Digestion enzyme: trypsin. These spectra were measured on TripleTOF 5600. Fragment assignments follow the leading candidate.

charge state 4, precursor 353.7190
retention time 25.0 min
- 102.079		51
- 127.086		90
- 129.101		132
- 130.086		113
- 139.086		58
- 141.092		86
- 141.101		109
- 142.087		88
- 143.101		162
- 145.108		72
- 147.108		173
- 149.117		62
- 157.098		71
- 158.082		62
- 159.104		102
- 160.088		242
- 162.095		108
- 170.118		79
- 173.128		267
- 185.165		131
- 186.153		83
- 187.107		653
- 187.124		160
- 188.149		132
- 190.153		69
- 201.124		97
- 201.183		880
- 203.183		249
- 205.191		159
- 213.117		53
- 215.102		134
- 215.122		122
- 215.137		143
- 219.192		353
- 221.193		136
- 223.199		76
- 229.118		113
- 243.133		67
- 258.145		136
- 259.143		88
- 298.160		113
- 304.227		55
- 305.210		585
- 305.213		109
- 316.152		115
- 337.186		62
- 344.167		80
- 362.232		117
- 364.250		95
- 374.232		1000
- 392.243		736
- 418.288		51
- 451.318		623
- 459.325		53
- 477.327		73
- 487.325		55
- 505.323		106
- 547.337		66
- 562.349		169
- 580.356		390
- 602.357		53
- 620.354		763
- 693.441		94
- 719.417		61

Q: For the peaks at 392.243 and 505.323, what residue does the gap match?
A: A residue mass of 113.084, that of leucine or isoleucine (L/I), matches the observed gap of 113.080.

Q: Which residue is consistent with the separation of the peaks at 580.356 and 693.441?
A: The residue mass of leucine or isoleucine (L/I) is 113.084, which matches the gap of 113.085.

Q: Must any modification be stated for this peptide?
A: Yes, it carries an iTRAQ 8-plex tag on the N-terminus and an iTRAQ 8-plex tag on K7.

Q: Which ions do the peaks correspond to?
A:
451.318,y1 +K[iTRAQ8plex]
580.356,y2 +E
693.441,y3 +I
392.243,b1 +[iTRAQ8plex]-S
505.323,b2 +I
620.354,b3 +D
719.417,b4 +V
562.349,y2-H2O
364.250,a1
477.327,a2
305.210,cleaved tag

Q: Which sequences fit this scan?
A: [iTRAQ8plex]-SIDVIEK[iTRAQ8plex]
P(correct): 90%
Close rivals: [iTRAQ8plex]-SIDVLEK[iTRAQ8plex] (prob. 5%)
Leucine and isoleucine cannot be told apart here.

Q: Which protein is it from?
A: Nuclear autoantigenic sperm protein (Nasp, Q99MD9), residues 596 to 602; number of other genes with the same peptide: 1.

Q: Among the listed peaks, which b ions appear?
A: b1, b2, b3 and b4.

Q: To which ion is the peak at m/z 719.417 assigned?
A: The identity of the m/z 719.417 peak is b4: the first 4 residues (SIDV), charge 1+.

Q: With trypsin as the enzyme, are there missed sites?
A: Missed sites: 0.